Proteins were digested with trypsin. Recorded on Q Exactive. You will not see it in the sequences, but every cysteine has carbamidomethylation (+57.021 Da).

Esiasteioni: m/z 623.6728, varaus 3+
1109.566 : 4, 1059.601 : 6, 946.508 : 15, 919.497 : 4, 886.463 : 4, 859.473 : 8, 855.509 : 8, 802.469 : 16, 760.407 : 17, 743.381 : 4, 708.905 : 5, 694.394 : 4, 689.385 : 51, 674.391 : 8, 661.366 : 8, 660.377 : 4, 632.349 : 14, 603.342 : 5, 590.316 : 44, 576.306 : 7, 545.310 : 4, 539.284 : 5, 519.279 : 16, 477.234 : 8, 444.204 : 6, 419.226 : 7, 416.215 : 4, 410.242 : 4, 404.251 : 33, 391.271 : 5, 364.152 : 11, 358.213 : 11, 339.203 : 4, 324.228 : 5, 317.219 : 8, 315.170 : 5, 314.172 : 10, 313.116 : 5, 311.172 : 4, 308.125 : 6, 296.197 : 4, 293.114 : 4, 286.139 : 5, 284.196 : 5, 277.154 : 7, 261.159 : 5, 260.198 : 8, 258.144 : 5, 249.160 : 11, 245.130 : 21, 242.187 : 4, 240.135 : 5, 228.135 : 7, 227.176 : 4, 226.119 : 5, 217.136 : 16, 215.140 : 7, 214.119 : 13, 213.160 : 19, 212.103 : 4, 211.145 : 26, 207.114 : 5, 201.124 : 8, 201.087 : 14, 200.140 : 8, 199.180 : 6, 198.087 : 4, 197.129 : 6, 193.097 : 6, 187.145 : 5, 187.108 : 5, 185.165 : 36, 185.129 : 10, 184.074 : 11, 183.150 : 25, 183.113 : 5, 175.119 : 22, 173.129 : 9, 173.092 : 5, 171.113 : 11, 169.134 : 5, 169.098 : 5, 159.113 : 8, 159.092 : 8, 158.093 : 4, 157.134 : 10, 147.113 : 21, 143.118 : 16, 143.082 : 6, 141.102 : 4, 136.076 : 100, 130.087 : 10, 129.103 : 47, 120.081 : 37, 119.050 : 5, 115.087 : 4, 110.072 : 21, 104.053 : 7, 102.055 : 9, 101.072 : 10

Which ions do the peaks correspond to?
102.055 immonium E | 129.103 y1-H2O | 130.087 y1-NH3 | 136.076 immonium Y | 147.113 y1 | 159.113 y3++ | 185.165 a2 | 213.160 b2 | 240.135 int SGL-H2O | 242.187 y2-H2O | 258.144 int SGL | 260.198 y2 | 284.196 b3 | 286.139 int VAD | 308.125 int SGY | 314.172 int LAE | 317.219 y3 | 364.152 int AEY | 404.251 y4 | 477.234 int LAEY | 519.279 y5 | 576.306 b5 | 590.316 y6 | 689.385 b6 | 802.469 y8 | 886.463 b9-H2O

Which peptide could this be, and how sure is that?
VLAEYLASGYLVADSGLK (0.99)

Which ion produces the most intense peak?
m/z 136.076 corresponds to immonium Y, i.e. the immonium ion of tyrosine.